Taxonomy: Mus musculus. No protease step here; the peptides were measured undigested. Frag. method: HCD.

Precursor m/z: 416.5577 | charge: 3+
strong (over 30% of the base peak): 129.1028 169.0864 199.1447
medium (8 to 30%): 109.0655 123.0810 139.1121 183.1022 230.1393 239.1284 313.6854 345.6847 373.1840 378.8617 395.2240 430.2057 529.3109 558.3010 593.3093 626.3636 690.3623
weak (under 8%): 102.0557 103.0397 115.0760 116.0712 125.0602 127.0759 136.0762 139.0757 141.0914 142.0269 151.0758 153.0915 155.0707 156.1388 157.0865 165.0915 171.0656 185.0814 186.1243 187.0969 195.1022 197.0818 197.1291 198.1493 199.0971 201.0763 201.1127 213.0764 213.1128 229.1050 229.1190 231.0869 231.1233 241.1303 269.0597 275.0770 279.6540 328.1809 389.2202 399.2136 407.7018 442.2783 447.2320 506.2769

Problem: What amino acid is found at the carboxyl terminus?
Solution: That is leucine or isoleucine (L/I).

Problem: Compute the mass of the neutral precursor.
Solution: The m/z less the proton mass (1.00728), all multiplied by 3, is 1246.651 Da.

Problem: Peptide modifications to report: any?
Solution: Yes, it carries oxidation on M10.

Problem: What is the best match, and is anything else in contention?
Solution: TRDGKPSARM(ox)L
How sure: firm
Runners-up: -

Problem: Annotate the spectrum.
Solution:
- b(3)(2+), 187.0969
- b(2)-NH3, 241.1303
- b(5)(2+), 279.6540
- y(6)-CH4SO(2+), 313.6854
- b(6)(2+), 328.1809
- y(6)(2+), 345.6847
- b(3), 373.1840
- p-CH4SO(3+), 395.2240
- b(4), 430.2057
- y(4)-CH4SO, 442.2783
- y(4), 506.2769
- y(5)-CH4SO, 529.3109
- b(5), 558.3010
- y(5), 593.3093
- y(6)-CH4SO, 626.3636
- y(6), 690.3623

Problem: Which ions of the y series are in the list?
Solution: y4, y5 and y6.

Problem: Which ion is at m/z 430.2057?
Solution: m/z 430.2057 is b(4): the first 4 residues (TRDG), charge 1+.

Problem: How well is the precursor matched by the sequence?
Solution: The calculated m/z equals 416.5557; accordingly, the error equals +4.9 ppm.

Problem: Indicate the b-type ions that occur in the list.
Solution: b3, b4, b5 and b6.